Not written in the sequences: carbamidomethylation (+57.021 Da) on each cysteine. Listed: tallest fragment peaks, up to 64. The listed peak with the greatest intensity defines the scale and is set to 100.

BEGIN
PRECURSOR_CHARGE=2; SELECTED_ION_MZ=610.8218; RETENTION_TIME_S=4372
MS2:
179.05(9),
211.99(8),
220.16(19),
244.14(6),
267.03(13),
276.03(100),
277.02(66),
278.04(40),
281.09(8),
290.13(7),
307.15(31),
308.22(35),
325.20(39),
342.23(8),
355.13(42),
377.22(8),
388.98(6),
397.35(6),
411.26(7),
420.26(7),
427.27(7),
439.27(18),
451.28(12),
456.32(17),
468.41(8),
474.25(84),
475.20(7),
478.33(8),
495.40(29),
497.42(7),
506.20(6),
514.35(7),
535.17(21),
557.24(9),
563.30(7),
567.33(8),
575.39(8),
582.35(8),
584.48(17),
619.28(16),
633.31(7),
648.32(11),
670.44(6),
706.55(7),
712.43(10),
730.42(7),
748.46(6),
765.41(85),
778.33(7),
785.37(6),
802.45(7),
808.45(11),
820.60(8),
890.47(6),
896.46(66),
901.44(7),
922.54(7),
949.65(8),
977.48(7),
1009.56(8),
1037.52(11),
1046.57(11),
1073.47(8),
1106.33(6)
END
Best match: NPLMYKPAMR
ID confidence: secure
Molecular formula: C54H89N15O13S2
Mass error: +6.9 ppm
Explained intensity: 41%
Backbone bonds with an ion: 7 of 9
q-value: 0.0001
Order not fixed by the main ion series: N1-P2, A8-M9
Identified fragments:
377.22,y(3)
474.25,y(4)
765.41,y(6)
896.46,y(7)
1009.56,y(8)
211.99,b(2)
325.20,b(3)
456.32,b(4)
619.28,b(5)
1046.57,b(9)
748.46,y(6)-17
307.15,b(3)-18
308.22,b(3)-17
439.27,b(4)-17
730.42,b(6)-17
475.20,y(4)+i

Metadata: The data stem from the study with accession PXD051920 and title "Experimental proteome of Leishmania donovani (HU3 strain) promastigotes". Organism of origin: Leishmania donovani. Enzyme: trypsin. The instrument was LTQ Orbitrap Velos. Fragments were measured at unit resolution, so match them within 0.5 m/z.